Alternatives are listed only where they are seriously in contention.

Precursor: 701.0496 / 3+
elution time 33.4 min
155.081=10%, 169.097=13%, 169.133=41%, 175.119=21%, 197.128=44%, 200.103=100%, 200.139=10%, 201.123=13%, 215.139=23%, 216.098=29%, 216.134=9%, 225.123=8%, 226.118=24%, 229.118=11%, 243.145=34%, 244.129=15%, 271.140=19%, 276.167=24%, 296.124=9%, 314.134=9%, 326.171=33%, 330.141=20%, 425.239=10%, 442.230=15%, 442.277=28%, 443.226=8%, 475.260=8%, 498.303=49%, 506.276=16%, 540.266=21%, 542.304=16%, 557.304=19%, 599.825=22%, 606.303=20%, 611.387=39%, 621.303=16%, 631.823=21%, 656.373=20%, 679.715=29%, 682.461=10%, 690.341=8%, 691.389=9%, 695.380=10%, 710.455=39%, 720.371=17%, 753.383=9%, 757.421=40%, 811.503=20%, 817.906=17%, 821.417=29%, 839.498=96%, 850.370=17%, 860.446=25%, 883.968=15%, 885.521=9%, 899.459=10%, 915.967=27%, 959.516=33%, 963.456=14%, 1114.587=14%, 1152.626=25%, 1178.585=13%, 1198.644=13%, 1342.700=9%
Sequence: RLIDIVEPTDKTVDALM[Oxidation]R
Confidence in the match: near certain
Monoisotopic mass: 2100.1249 Da; Explained intensity: 48%; Backbone bonds with an ion: 10 of 17; Protein match: Small ribosomal subunit protein uS10 (rpsJ, B6EPS4); Residues: 72-89; Species: Aliivibrio salmonicida
Peaks accounted for: b7 at 839.498, b4 at 498.303, y7-CH4SO at 757.421, b5 at 611.387, b6 at 710.455, internal-VEP at 326.171, precursor-CH4SO+++ at 679.715, y7 at 821.417, y4-CH4SO at 442.277, b10 at 1152.626, y11-CH4SO++ at 599.825, y11++ at 631.823, y1 at 175.119, y6-CH4SO at 656.373, a7 at 811.503, y5-CH4SO at 557.304, y6 at 720.371, y5 at 621.303, y4 at 506.276, internal-PTDK at 442.230, y11-CH4SO at 1198.644, precursor-NH3+++ at 695.380, a6 at 682.461, y8-CH4SO at 885.521, internal-PTD-H2O at 296.124, internal-PTD at 314.134, b12++ at 691.389, y8++ at 475.260
Probable co-eluting peptide: SQNIVGIADIDTR/2 at m/z 701.37, with b2 at 216.098, y2 at 276.167, b3 at 330.141, b4 at 443.226, y6 at 690.341, y8 at 860.446, y9 at 959.516

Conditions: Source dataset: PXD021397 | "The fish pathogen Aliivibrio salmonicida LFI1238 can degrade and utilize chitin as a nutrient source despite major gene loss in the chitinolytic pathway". Biological source: Aliivibrio salmonicida LFI1238. Sample conditions: strain: LFI1238; medium: minimal medium with 1% beta-chitin as sole carbon source; time: mid-exponential phase. The protease here was trypsin. Fragmentation: HCD; instrument: Q Exactive.